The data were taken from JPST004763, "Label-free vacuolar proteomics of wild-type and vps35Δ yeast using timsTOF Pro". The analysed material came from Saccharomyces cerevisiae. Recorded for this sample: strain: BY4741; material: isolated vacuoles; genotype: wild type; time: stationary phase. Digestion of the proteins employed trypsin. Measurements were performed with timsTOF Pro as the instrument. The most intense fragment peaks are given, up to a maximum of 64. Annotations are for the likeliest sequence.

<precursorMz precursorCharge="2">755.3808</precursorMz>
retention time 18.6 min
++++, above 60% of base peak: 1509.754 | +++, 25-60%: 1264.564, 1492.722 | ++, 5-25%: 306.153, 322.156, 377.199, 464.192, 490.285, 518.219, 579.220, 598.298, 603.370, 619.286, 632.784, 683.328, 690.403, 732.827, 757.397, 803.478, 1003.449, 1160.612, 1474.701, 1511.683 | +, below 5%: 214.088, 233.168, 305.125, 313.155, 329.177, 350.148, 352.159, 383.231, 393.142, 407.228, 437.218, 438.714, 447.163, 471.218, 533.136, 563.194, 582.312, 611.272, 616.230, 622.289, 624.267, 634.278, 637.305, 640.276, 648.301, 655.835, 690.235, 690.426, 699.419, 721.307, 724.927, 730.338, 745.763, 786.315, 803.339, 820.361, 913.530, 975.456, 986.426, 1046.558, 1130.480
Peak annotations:
* 377.20 = y3 +TEK
* 490.29 = y4 +I
* 603.37 = y5 +L
* 690.40 = y6 +S
* 803.48 = y7 +I
* 1046.56 = y9 +DQ
* 1160.61 = y10 +N
* 350.15 = b2 +WY
* 464.19 = b3 +N
* 579.22 = b4 +D
* 820.36 = b6 +QI
* 913.53 = y8-H2O
* 447.16 = b3-NH3
* 803.34 = b6-NH3
* 1003.45 = b8-NH3
* 322.16 = a2
* 1509.75 = parent
* 393.14 = internal YND
* 471.22 = internal NDQI
Possible sequences:
#1 WYNDQISLITEK 99%
Modified residues: none | Matched intensity: 48% | From protein: Ino eighty subunit 5 (IES5, P40060) | Residues: 81-92 | Residues whose order the peaks leave open: W1-Y2, T10-K12